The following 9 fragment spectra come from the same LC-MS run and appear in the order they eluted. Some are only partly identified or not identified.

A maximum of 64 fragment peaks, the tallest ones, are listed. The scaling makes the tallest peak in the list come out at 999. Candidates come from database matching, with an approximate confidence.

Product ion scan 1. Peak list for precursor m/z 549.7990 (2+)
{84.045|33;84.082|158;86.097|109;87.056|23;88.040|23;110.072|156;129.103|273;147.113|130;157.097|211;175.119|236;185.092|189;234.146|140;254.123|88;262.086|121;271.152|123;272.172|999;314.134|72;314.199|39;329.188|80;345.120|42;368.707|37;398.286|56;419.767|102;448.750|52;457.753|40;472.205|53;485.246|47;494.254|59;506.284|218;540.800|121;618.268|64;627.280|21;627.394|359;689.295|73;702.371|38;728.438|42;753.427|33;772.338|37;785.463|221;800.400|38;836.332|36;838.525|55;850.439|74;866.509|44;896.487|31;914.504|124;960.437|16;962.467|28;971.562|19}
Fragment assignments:
y1 +R	175.12
y5	627.39
y5²⁺	314.20
y6 +T	728.44
y7 +G	785.46
y8 +E	914.50
y8²⁺	457.75
y9²⁺ +P	506.28
b2 +SP	185.09
b3 +E	314.13
b5 +GT	472.21
y8-H2O	896.49
y8-H2O²⁺	448.75
a2	157.10
immonium E-H2O	84.05
immonium K-NH3	84.08
Match: SPEGTPQKVR (prob. 0.99)
Modified residues: none
Elemental formula: C46H79N15O16
Theoretical neutral mass: 1097.5829 Da
Precursor mass error: +0.5 ppm
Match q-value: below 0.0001
Source protein: Zinc finger C3HC-type protein 1 (Zc3hc1, Q80YV2)
Measured neutral mass: 1097.583 Da

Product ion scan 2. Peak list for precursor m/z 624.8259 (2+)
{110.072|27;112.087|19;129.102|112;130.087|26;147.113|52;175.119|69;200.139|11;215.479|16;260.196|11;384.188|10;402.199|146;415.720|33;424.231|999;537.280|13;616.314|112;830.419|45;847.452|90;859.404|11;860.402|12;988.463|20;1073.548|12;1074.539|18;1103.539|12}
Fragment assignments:
y1 +R	175.12
y4 +FTN	537.28
y7 +PGR	847.45
y7²⁺	424.23
b2 +KA	200.14
b4 +SD	402.20
b10	1074.54
y7-NH3	830.42
y7-NH3²⁺	415.72
b4-H2O	384.19
prec-NH3²⁺	616.31
immonium R-NH3	112.09
Match: KASDPGRFTNR (prob. 0.90)
Modified residues: none
Elemental formula: C52H85N19O17
Theoretical neutral mass: 1247.6371 Da
Precursor mass error: +0.1 ppm
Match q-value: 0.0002
Source protein: Protein regulator of cytokinesis 1 (Prc1, Q99K43)
Measured neutral mass: 1247.637 Da

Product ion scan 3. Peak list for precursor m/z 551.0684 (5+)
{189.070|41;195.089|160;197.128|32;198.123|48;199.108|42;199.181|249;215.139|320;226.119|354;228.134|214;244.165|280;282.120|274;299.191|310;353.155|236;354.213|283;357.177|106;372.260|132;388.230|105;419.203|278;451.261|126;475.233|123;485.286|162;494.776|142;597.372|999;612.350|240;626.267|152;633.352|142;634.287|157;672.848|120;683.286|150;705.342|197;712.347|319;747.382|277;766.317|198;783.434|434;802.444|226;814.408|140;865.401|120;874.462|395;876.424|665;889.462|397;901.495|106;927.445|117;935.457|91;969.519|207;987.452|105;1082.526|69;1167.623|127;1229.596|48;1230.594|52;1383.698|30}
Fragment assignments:
y2 +PK	244.17
y3 +K	372.26
y5 +PQ	597.37
y5²⁺	299.19
y7 +GE	783.43
y8 +W	969.52
y10 +PT	1167.62
b3 +SGH	282.12
b4 +A	353.16
b6 +WS	626.27
b7 +G	683.29
b9-H2O	865.40
PQK internal	354.21
Match: SGHAWSGTVNQEDKSPTWGEPQKPK (prob. 0.90)
Modified residues: none
Elemental formula: C120H179N35O40
Theoretical neutral mass: 2750.3049 Da
Precursor mass error: +0.3 ppm
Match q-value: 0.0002
Source protein: Trinucleotide repeat-containing gene 6C protein (Tnrc6c, Q3UHC0)
Measured neutral mass: 2750.306 Da

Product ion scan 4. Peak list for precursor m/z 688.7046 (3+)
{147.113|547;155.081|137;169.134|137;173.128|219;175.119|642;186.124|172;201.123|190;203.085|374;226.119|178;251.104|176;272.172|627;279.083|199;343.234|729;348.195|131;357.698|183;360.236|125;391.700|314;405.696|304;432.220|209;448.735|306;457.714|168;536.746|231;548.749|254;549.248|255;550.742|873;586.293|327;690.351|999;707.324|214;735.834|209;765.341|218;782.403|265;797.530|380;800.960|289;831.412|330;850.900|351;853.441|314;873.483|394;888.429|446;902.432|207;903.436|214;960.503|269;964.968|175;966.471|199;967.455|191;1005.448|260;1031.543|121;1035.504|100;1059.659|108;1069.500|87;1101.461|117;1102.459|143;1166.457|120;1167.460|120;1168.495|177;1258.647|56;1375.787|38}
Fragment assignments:
y1 +K	147.11
y3 +PV	343.23
y7	797.53
y9 +YV	1059.66
y13	1375.79
y15²⁺ +PQ	800.96
b2 +MM[+15.9949]	279.08
b10	1005.45
b11 +Y	1168.50
Match: MM[+15.9949]GKPQTSGAYVLNKVPVK (prob. 0.45); M[+15.9949]MGKPQTSGAYVLNKVPVK (prob. 0.40)
The peaks do not settle the modification site.
Source protein: RNA-binding protein 27 (Rbm27, Q5SFM8)
Measured neutral mass: 2063.092 Da

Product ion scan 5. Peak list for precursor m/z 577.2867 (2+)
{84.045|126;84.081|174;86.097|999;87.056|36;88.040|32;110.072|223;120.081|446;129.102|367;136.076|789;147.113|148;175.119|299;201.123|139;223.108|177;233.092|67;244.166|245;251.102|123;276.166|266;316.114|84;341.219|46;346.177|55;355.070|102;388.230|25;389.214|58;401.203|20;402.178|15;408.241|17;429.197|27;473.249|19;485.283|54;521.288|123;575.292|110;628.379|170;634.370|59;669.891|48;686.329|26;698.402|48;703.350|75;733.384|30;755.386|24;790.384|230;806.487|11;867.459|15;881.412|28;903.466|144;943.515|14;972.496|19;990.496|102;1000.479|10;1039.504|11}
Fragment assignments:
y1 +R	175.12
y3 +VD	389.21
y4 +W	575.29
y5 +Q	703.35
y6 +S	790.38
y7 +L	903.47
y8 +S	990.50
b2 +YS	251.10
y5-NH3	686.33
y8-H2O	972.50
b2-H2O	233.09
b3-H2O	346.18
a2	223.11
SL internal	201.12
SQW internal	402.18
immonium Q-NH3	84.05
immonium L/I	86.10
immonium D	88.04
immonium Y	136.08
Match: YSLSQWVDR (prob. 0.99)
Modified residues: none
Elemental formula: C52H76N14O16
Theoretical neutral mass: 1152.5564 Da
Precursor mass error: +2.1 ppm
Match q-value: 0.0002
Source protein: S100P-binding protein (S100pbp, Q9D5K4)
Measured neutral mass: 1152.559 Da

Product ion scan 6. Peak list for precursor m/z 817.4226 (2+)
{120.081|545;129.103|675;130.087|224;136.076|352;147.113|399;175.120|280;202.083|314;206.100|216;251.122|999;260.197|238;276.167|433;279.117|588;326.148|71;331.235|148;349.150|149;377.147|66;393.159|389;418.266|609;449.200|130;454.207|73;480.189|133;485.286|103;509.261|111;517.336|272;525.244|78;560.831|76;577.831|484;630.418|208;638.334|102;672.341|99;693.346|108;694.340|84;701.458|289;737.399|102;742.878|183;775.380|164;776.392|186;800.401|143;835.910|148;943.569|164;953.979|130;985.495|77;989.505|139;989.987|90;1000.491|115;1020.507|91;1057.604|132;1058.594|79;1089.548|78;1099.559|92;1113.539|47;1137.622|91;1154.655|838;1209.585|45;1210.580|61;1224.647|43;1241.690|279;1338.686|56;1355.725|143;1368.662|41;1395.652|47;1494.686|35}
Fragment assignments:
y1 +K	147.11
y2 +L	260.20
y3 +A	331.24
y4 +S	418.27
y5 +V	517.34
y6 +L	630.42
y7 +A	701.46
y9 +NQ	943.57
y10 +N	1057.60
y11 +P	1154.66
y11²⁺	577.83
y12 +S	1241.69
y13 +N	1355.73
b2 +MF	279.12
b3 +N	393.16
b4 +S	480.19
y1-H2O	129.10
y1-NH3	130.09
y11-NH3	1137.62
y12-NH3	1224.65
a2	251.12
NS internal	202.08
PNN internal	326.15
FNS internal	349.15
PNNQ internal	454.21
PNNQA internal	525.24
immonium F	120.08
Match: MFNSPNNQALVSALK (prob. 0.99)
Modified residues: none
Elemental formula: C71H116N20O22S
Theoretical neutral mass: 1632.8294 Da
Precursor mass error: +0.8 ppm
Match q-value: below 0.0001
Source protein: Centrosomal protein CEP57L1 (Cep57l1, Q8VDS7)
Measured neutral mass: 1632.831 Da

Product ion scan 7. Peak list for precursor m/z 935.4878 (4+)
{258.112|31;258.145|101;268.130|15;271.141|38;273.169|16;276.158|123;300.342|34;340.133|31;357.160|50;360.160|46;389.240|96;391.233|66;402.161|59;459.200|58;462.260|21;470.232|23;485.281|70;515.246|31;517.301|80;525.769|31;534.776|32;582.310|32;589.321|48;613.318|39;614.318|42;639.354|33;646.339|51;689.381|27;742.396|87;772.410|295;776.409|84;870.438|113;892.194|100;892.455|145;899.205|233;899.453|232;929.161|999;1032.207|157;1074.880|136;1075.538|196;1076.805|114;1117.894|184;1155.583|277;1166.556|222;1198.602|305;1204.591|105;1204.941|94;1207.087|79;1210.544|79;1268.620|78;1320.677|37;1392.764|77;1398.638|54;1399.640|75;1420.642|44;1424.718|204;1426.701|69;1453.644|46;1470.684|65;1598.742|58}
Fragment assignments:
y2 +EK	276.16
y3 +L	389.24
y4 +Q	517.30
y5 +E	646.34
y18³⁺	772.41
b6	639.35
b9 +SSG	870.44
b11²⁺ +PT	534.78
b14 +IQD	1424.72
b28³⁺	1074.88
y2-H2O	258.15
b11-H2O²⁺	525.77
b12-H2O²⁺	582.31
b17-NH3²⁺	899.45
a3	273.17
Match: SRGPIQSSGPTIQDYLNRPRPTWEEVKEQLEK (prob. 0.90)
Modified residues: none
Elemental formula: C163H260N48O53
Theoretical neutral mass: 3737.9125 Da
Precursor mass error: +2.6 ppm
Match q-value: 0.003
Source protein: Protein FAM133B (Fam133b, Q9CVI2)
Measured neutral mass: 3737.922 Da

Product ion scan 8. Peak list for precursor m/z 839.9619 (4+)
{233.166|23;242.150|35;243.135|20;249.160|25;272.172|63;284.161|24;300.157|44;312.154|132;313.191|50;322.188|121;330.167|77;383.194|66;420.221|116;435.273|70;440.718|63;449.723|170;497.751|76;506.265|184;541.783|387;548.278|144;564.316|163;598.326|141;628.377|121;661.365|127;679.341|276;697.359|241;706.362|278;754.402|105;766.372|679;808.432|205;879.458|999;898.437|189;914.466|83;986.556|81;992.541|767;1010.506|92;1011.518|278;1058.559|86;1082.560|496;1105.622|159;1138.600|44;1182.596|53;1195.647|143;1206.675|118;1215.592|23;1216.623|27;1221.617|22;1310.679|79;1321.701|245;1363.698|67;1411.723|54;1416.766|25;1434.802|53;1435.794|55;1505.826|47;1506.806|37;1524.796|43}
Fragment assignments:
y4	420.22
y5 +Q	548.28
y6 +I	661.37
y7 +F	808.43
y8 +A	879.46
y9 +M	1010.51
y11 +TA	1182.60
b3 +LAQ	313.19
Match: LAQALLEQGGLLTSSLPKPSAVTAMAFIQGTSR (prob. 0.90)
Modified residues: none
Elemental formula: C148H250N40O46S
Theoretical neutral mass: 3355.8174 Da
Precursor mass error: +0.3 ppm
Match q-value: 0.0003
Source protein: Ankyrin repeat and LEM domain-containing protein 2 (Ankle2, Q6P1H6)
Measured neutral mass: 3355.818 Da
Probable second peptide in the scan: QVERANEALAIDTLLISDELFR, charge 3, m/z 839.45; its peaks: y2 322.19, y3 435.27, y4 564.32, y5 679.34, y6 766.37, b8 898.44, y8 992.54, b9 1011.52, b10 1082.56, y9 1105.62, b11 1195.65, y10 1206.68, b12 1310.68, y11 1321.70, b13 1411.72, y13 1505.83, b14 1524.80

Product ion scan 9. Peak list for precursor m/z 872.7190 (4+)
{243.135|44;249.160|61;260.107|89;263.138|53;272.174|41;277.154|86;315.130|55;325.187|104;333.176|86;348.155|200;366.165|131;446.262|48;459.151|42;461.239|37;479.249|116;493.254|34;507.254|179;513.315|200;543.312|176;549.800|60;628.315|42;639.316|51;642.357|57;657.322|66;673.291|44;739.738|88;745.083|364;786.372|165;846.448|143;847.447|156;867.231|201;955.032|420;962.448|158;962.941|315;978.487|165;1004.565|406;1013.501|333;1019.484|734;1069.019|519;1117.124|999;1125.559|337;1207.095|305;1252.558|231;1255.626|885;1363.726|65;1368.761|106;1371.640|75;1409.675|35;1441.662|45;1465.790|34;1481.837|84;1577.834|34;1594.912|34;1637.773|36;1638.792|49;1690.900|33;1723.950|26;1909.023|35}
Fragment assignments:
y3 +GEK	333.18
y4 +L	446.26
y5 +P	543.31
y11	1368.76
y12 +L	1481.84
y13 +L	1594.91
y16²⁺ +GEQ	955.03
y17²⁺ +V	1004.57
y19²⁺ +PQ	1117.12
y19³⁺	745.08
b9	1013.50
b9²⁺	507.25
b11 +LE	1255.63
b11²⁺	628.32
EL internal	243.14
GQE internal	315.13
PQV internal	325.19
Match: VQISRDGQELEPQVGEQLLQLWERLPLGEK (prob. 0.90)
Modified residues: none
Elemental formula: C154H251N43O49
Theoretical neutral mass: 3486.8471 Da
Precursor mass error: -0.1 ppm
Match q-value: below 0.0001
Source protein: 3'-5' RNA helicase YTHDC2 (Ythdc2, B2RR83)
Measured neutral mass: 3486.847 Da
Probable second peptide in the scan: TTYLVLDEADRMLDMGFEPQIR, charge 3, m/z 871.76; its peaks: b3 366.17, b4 479.25, y4 513.32, y5 642.36, y7 846.45

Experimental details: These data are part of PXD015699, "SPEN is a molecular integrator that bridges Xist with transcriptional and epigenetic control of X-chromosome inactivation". The origin of the sample is Mus musculus. Recorded for this sample: material: nuclear extract; extract: GFP-trap immunoprecipitate. The protease used was trypsin. Mass spectrometer: Q Exactive HF-X. Fragmentation method: HCD.